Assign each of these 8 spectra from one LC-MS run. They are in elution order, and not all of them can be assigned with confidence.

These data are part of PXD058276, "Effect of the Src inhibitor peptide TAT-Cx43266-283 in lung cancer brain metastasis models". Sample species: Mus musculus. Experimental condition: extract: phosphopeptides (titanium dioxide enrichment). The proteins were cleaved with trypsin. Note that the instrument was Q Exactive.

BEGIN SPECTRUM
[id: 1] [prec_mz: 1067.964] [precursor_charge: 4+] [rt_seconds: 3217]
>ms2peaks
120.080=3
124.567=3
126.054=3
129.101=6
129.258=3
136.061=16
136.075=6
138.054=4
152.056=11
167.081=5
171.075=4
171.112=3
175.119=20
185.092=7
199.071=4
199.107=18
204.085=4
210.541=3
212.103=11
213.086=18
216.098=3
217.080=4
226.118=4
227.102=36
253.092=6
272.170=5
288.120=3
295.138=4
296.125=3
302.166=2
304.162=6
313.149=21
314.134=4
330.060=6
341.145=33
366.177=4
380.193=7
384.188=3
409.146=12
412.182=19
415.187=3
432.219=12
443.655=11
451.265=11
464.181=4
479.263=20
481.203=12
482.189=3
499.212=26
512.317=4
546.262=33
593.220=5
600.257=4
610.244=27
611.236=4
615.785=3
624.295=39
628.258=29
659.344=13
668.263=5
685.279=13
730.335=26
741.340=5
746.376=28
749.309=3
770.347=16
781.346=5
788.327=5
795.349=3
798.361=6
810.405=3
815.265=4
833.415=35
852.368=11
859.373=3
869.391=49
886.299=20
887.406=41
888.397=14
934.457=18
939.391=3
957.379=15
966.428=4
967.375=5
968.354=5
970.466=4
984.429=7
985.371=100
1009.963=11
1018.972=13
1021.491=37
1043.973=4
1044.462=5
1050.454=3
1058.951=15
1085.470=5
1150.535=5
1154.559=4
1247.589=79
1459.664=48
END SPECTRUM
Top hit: HDSS(ph)PPNAVPNTADEGIADTLPENASEPDPESTSSLNQER
Probability: 0.65
Other possibilities: HDS(ph)SPPNAVPNTADEGIADTLPENASEPDPESTSSLNQER, 0.25
The site of the modification is ambiguous.
Species: Mus musculus; Measured neutral mass: 4267.827 Da
Identified fragments for the leading candidate:
mz,ion
171.112,AV internal
175.119,y1
185.092,PD-CO internal
199.071,DT-H2O internal
199.107,PE-CO internal
212.103,PN internal
213.086,PD internal
216.098,NT internal
217.080,DT internal
227.102,PE internal
253.092,b2
288.120,TAD internal
295.138,PNT-H2O internal
296.125,SEP-H2O internal
304.162,y2
313.149,PNT internal
314.134,SEP internal
341.145,PEN internal
380.193,PPNA internal
384.188,PNTA internal
409.146,b4-H3PO4
412.182,PENA internal
415.187,y3-NH3
432.219,y3
443.655,b8++
479.263,PPNAV internal
499.212,PNTAD internal
546.262,y4
615.785,y11-NH3++
624.295,y11++
628.258,PNTADE internal
659.344,y5
730.335,y13++
746.376,y6
788.327,b8-H3PO4
815.265,b7
833.415,y7
886.299,b8
887.406,b9-H3PO4
934.457,y8
957.379,a9
967.375,b9-H2O
968.354,b9-NH3
985.371,b9
1021.491,y9
1043.973,y19++
1150.535,y10
1247.589,y11
1459.664,y13

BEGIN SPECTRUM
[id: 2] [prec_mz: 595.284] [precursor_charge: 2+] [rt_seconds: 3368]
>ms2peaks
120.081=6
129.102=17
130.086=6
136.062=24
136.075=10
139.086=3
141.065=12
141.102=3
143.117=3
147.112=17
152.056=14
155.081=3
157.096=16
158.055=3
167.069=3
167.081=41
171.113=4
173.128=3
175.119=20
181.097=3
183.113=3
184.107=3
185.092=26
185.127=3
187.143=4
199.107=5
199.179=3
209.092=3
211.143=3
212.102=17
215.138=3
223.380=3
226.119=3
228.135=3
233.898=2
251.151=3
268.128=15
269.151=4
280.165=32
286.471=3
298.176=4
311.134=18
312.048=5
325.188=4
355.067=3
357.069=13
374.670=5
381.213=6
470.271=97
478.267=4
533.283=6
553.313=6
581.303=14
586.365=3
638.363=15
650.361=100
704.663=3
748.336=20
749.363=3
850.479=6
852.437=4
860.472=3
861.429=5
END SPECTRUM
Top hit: GLGPS(ph)IDTPPR
Probability: 0.90
Species: Mus musculus; Measured neutral mass: 1188.553 Da
Identified fragments:
mz,ion
143.117,a2
171.113,b2
175.119,y1
228.135,b3
325.188,b4
470.271,y4

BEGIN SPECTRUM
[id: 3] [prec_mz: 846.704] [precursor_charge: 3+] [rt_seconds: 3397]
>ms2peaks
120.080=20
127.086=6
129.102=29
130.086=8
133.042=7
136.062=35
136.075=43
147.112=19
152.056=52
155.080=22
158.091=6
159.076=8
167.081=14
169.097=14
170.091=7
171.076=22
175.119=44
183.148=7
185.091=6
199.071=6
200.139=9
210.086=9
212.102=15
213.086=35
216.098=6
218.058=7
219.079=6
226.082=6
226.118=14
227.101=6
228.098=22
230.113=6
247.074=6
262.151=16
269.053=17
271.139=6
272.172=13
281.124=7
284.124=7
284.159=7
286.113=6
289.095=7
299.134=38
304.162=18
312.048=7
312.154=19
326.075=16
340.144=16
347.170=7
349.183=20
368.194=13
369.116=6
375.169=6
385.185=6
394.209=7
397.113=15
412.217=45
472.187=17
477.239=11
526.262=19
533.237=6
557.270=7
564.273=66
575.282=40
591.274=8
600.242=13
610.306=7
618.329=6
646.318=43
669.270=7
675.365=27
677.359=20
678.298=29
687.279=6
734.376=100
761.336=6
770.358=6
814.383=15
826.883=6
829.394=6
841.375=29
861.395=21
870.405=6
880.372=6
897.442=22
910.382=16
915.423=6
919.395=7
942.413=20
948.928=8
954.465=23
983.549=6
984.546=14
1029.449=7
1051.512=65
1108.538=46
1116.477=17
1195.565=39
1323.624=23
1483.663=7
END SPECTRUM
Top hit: S(ph)TGALYAPDVC(cam)GASGPGYGISQSSR
Probability: 0.60
Other possibilities: ST(ph)GALYAPDVC(cam)GASGPGYGISQSSR, 0.40
The site of the modification is ambiguous.
Species: Mus musculus; Measured neutral mass: 2537.090 Da
Identified fragments for the leading candidate:
mz,ion
127.086,GP-CO internal
133.042,imm(C(cam))
136.075,imm(Y)
155.080,GP internal
158.091,y1-NH3
159.076,TG internal
169.097,AP internal
171.076,b2-H3PO4
175.119,y1
185.091,PD-CO internal
212.102,GPG internal
213.086,PD internal
216.098,SQ internal
218.058,C(cam)G internal
228.098,b3-H3PO4
230.113,TGA internal
262.151,y2
269.053,b2
284.124,APD internal
289.095,C(cam)GA internal
299.134,b4-H3PO4
312.154,PDV internal
326.075,b3
349.183,y3
369.116,a4
375.169,GPGY internal
397.113,b4
412.217,b5-H3PO4
472.187,PDVC(cam) internal
477.239,y4
526.262,y10++
564.273,y5
575.282,b6-H3PO4
600.242,PDVC(cam)GA internal
646.318,b7-H3PO4
677.359,y6
734.376,y7
897.442,y8
954.465,y9
1051.512,y10
1108.538,y11
1195.565,y12
1323.624,y14
1483.663,y15

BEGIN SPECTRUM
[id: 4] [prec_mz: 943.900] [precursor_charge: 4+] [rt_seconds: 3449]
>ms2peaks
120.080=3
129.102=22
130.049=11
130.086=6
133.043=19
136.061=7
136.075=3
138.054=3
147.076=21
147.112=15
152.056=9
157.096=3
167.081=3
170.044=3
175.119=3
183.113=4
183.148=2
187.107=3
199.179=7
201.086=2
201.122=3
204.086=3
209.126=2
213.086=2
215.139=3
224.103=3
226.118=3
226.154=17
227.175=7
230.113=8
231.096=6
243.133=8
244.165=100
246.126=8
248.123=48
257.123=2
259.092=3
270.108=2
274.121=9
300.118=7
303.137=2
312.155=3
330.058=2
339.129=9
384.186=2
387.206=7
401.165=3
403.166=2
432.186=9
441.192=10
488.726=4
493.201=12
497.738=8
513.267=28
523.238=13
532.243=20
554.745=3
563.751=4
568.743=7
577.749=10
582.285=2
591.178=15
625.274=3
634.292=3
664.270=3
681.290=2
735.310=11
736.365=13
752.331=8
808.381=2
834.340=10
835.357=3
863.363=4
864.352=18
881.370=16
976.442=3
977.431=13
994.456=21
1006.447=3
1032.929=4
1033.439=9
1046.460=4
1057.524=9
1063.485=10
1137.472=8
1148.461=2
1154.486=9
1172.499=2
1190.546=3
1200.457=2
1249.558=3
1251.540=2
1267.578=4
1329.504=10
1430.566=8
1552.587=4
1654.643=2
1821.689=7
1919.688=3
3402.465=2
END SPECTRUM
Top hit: QQEHSAAELC(cam)LLETPSDITC(cam)HMEEEPGS(ph)PGDPK
Probability: 0.90
Species: Mus musculus; Measured neutral mass: 3771.571 Da
Identified fragments:
mz,ion
129.102,y1-H2O
130.086,y1-NH3
133.043,imm(C(cam))
147.112,y1
199.179,LL-CO internal
201.086,AE internal
213.086,DP internal
215.139,IT internal
226.154,y2-H2O
227.175,LL internal
230.113,SAA internal
231.096,ET internal
243.133,EL internal
244.165,y2
246.126,LC(cam)-CO internal
257.123,b2
259.092,EE internal
270.108,PGD internal
274.121,LC(cam) internal
300.118,PSD internal
387.206,LC(cam)L internal
401.165,TPSD internal
403.166,ELC(cam) internal
432.186,b8-H2O++
441.192,b8++
488.726,b9-H2O++
497.738,b9++
513.267,y5
568.743,b10-H2O++
577.749,b10++
582.285,y6-H3PO4
591.178,PGS(ph)PGD internal
625.274,b11-H2O++
634.292,b11++
664.270,b6-NH3
681.290,b6
735.310,b7-NH3
736.365,y8-H3PO4
752.331,b7
834.340,y8
863.363,b8-H2O
864.352,b8-NH3
881.370,b8
976.442,b9-H2O
977.431,b9-NH3
994.456,b9
1032.929,y19-H3PO4++
1033.439,y19-H3PO4++ iso1
1137.472,b10-NH3
1154.486,b10
1249.558,b11-H2O
1267.578,b11

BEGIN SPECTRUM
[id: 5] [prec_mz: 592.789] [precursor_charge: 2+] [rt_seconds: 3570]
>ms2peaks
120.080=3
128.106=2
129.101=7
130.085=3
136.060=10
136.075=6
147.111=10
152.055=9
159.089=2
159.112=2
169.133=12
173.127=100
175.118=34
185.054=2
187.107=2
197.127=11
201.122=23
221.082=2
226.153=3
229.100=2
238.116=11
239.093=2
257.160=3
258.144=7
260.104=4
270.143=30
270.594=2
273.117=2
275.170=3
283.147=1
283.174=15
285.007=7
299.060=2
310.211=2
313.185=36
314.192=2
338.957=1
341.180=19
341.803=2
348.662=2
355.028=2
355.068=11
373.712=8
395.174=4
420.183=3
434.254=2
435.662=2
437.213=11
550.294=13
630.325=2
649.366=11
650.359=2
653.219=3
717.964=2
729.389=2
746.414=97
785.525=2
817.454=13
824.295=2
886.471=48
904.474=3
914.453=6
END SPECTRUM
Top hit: SIS(ph)APVIFDR
Probability: 0.99
Species: Mus musculus; Measured neutral mass: 1183.563 Da
Identified fragments:
mz,ion
120.080,imm(F)
169.133,PV-CO internal
173.127,a2
175.118,y1
197.127,PV internal
201.122,b2
270.143,b3-H3PO4
273.117,y2-NH3
310.211,PVI internal
341.180,b4-H3PO4
373.712,y6++
420.183,y3-NH3
437.213,y3
550.294,y4
649.366,y5
729.389,y6-NH3
746.414,y6
817.454,y7
886.471,y8-H3PO4

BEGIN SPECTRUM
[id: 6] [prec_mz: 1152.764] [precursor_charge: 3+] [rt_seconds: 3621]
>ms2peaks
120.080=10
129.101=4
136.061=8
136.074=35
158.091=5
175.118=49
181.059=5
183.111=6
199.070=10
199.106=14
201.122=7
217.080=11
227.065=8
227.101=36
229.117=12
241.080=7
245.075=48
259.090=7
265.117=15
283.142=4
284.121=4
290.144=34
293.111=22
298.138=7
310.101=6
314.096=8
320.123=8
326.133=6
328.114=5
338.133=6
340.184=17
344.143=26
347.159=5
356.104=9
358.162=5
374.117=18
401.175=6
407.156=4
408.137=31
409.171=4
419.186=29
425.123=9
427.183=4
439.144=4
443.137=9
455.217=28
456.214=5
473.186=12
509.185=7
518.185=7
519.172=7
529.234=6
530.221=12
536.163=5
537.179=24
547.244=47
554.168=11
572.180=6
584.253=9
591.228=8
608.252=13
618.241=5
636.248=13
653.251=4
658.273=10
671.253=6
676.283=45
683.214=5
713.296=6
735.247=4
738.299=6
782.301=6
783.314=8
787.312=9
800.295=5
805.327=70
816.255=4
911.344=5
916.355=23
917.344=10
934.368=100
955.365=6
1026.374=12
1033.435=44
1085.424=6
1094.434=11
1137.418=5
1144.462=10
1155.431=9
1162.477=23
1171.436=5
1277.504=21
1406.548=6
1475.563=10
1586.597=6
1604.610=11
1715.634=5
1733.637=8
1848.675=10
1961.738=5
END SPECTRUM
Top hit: YEDEVFGDSEPELDEES(ph)EDEVEEEQEDR
Probability: 0.99
Species: Mus musculus; Measured neutral mass: 3455.270 Da
Identified fragments:
mz,ion
120.080,imm(F)
136.074,imm(Y)
158.091,y1-NH3
175.118,y1
199.070,SE-H2O internal
199.106,EP-CO internal
201.122,EV-CO internal
217.080,SE internal
227.065,ED-H2O internal
227.101,EP internal
229.117,EV internal
241.080,EE-H2O internal
245.075,ED internal
259.090,EE internal
265.117,a2
290.144,y2
293.111,b2
320.123,FGD internal
326.133,DEV-H2O internal
340.184,PEL internal
344.143,DEV internal
356.104,EDE-H2O internal
374.117,EDE internal
401.175,y3-H2O
407.156,FGDS internal
408.137,b3
419.186,y3
473.186,EDEV internal
509.185,a4
519.172,b4-H2O
529.234,y4-H2O
530.221,y4-NH3
537.179,b4
547.244,y4
584.253,PELDE internal
608.252,a5
618.241,b5-H2O
636.248,b5
658.273,y5-H2O
676.283,y5
713.296,PELDEE internal
783.314,b6
787.312,y6-H2O
805.327,y6
916.355,y7-H2O
917.344,y7-NH3
934.368,y7
955.365,b8
1033.435,y8
1094.434,y18-H3PO4++
1144.462,y9-H2O
1162.477,y9
1171.436,b10
1277.504,y10
1406.548,y11
1475.563,y12-H3PO4
1604.610,y13-H3PO4
1733.637,y14-H3PO4
1848.675,y15-H3PO4

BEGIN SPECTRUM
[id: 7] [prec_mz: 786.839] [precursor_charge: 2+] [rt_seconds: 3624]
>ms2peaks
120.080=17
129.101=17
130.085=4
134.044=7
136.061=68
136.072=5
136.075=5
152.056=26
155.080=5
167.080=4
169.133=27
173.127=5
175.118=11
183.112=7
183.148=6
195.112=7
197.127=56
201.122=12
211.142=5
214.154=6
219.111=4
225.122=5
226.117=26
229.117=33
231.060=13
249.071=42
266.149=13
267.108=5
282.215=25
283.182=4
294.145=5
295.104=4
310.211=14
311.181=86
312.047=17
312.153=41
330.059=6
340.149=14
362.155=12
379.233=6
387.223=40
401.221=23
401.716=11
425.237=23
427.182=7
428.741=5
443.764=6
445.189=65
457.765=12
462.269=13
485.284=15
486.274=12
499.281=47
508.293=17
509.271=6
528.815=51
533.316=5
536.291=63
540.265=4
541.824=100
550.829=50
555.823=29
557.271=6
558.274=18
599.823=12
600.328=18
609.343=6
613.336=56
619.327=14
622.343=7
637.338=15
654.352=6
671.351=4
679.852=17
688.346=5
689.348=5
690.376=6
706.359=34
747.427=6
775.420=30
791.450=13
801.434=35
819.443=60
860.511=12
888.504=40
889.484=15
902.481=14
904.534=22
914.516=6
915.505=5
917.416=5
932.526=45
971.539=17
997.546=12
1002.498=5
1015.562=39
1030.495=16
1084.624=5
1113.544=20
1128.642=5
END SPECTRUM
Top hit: GPRPQTS(ph)LLT(ph)LDD
Probability: 0.95
Measured neutral mass: 1571.663 Da
Identified fragments:
mz,ion
134.044,y1
155.080,b2
231.060,y2-H2O
249.071,y2
311.181,b3
362.155,y3
445.189,y4-H3PO4
508.293,a5
536.291,b5
557.271,b10-H3PO4++
558.274,y5-H3PO4
609.343,a6
619.327,b6-H2O
637.338,b6
671.351,y6-H3PO4
706.359,b7-H3PO4
819.443,b8-H3PO4
917.416,b8
932.526,b9-H3PO4
1030.495,b9
1113.544,b10-H3PO4

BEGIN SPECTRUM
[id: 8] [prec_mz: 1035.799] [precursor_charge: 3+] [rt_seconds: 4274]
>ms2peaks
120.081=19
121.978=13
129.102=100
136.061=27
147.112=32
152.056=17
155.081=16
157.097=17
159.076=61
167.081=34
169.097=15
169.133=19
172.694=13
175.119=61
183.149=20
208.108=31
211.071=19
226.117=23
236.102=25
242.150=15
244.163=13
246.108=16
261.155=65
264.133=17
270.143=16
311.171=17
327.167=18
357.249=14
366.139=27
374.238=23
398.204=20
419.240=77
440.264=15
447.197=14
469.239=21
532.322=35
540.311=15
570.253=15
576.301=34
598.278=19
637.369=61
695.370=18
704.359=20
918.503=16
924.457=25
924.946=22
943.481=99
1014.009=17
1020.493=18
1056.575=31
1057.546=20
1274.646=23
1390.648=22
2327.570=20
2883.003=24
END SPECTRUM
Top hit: TGSSS(ph)PPGGLSKPGSQLDSMLGS(ph)LQSDLNK
Probability: 0.50
Other possibilities: TGSSSPPGGLSKPGS(ph)QLDSMLGS(ph)LQSDLNK, 0.10; TGSSSPPGGLS(ph)KPGSQLDSMLGS(ph)LQSDLNK, 0.10; TGSS(ph)SPPGGLSKPGSQLDSMLGS(ph)LQSDLNK, 0.10; another sequence or form, 0.20
The site of the modification is ambiguous.
Species: Mus musculus; Measured neutral mass: 3104.375 Da
Identified fragments for the leading candidate:
mz,ion
129.102,y1-H2O
147.112,y1
159.076,b2
246.108,b3
261.155,y2
374.238,y3
540.311,PGGLSK internal
576.301,y5
598.278,PGSQLD internal
704.359,y6
943.481,y9-H3PO4
1056.575,y10-H3PO4
1274.646,y12-H3PO4